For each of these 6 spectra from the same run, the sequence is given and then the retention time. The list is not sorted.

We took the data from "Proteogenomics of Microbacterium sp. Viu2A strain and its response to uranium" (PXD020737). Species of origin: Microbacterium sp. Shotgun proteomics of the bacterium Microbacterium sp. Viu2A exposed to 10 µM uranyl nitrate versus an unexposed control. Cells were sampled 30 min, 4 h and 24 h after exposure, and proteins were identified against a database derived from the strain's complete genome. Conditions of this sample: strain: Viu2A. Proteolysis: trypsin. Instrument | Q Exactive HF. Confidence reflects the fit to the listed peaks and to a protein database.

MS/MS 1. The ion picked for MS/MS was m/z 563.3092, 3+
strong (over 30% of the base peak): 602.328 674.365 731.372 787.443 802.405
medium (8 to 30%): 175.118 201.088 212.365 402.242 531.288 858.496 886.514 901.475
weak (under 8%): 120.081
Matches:
1) RLAAFDLVAEAENLR | confident
Ions assigned: 120.081: imm. F; 175.118: y1; 201.088: int(AE); 402.242: y3; 531.288: y4; 602.328: y5; 674.365: b6; 731.372: y6; 787.443: b7; 802.405: y7; 886.514: b8; 901.475: y8
RT (min): 106.3

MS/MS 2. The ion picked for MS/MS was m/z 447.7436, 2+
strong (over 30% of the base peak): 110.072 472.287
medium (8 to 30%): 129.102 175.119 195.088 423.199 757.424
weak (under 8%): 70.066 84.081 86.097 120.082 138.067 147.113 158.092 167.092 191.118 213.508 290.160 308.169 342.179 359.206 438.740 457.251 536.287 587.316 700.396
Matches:
1) HGLDIPSR | confident
Ions assigned: 70.066: imm. P; 86.097: imm. L/I; 110.072: imm. H; 158.092: y1-NH3; 167.092: a2; 175.119: y1; 195.088: b2; 290.160: b3-H2O; 308.169: b3; 342.179: y3-NH3; 359.206: y3; 423.199: b4; 438.740: p-H2O++; 472.287: y4; 536.287: b5; 587.316: y5; 700.396: y6; 757.424: y7
RT (min): 30.7

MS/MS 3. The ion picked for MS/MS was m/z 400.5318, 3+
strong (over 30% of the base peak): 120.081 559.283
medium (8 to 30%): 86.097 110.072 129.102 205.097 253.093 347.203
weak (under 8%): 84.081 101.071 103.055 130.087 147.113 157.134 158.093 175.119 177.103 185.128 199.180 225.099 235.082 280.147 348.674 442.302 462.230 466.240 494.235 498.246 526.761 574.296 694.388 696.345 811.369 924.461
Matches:
1) FGAIDHPDTAR | confident
Ions assigned: 86.097: imm. L/I; 110.072: imm. H; 120.081: imm. F; 157.134: int(AI-CO); 158.093: y1-NH3; 175.119: y1; 177.103: a2; 185.128: int(AI); 205.097: b2; 225.099: int(DH-CO); 253.093: int(DH); 280.147: y5++; 347.203: y3; 348.674: y6++; 462.230: y4; 498.246: y9++; 526.761: y10++; 559.283: y5; 696.345: y6; 811.369: y7; 924.461: y8
RT (min): 28.7

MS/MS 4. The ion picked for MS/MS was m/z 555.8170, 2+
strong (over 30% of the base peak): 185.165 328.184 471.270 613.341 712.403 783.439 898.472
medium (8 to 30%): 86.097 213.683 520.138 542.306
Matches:
1) VLDAVAAPQAR | confident
Ions assigned: 86.097: imm. L/I; 185.165: a2; 328.184: b3; 471.270: y4; 542.306: y5; 613.341: y6; 712.403: y7; 783.439: y8; 898.472: y9
RT (min): 41.6

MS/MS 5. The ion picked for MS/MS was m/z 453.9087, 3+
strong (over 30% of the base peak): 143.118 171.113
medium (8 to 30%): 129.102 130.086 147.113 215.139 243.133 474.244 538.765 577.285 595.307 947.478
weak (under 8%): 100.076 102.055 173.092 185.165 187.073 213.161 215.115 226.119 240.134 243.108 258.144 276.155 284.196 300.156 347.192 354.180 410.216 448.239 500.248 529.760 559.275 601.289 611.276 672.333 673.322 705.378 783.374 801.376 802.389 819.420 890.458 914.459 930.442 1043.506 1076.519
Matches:
1) AVLEGANKETAEK | confident
Ions assigned: 102.055: imm. E; 129.102: y1-H2O; 130.086: y1-NH3; 143.118: a2; 147.113: y1; 171.113: b2; 173.092: int(TA); 185.165: int(VL-CO); 187.073: int(EG); 213.161: int(VL); 215.139: int(LE-CO); 243.108: int(GAN); 243.133: int(LE); 258.144: y2-H2O; 276.155: y2; 284.196: b3; 300.156: int(LEG); 347.192: y3; 410.216: y7++; 448.239: y4; 474.244: y9++; 529.760: y10-H2O++; 538.765: y10++; 559.275: y5-H2O; 577.285: y5; 595.307: y11++; 705.378: y6; 802.389: y7-NH3; 819.420: y7; 890.458: y8; 947.478: y9; 1076.519: y10
RT (min): 16.0

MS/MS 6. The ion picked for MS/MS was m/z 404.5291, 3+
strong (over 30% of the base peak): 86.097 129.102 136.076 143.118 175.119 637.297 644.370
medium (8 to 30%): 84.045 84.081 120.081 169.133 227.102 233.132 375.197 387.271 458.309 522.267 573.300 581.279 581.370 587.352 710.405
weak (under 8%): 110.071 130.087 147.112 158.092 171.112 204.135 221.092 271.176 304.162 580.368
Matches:
1) M[Oxidation]LGEKDFAER | confident
Ions assigned: 84.045: imm. E-H2O; 84.081: imm. K-NH3; 86.097: imm. L/I; 120.081: imm. F; 158.092: y1-NH3; 175.119: y1; 233.132: a2; 304.162: y2; 375.197: y3; 522.267: y4; 637.297: y5
RT (min): 31.7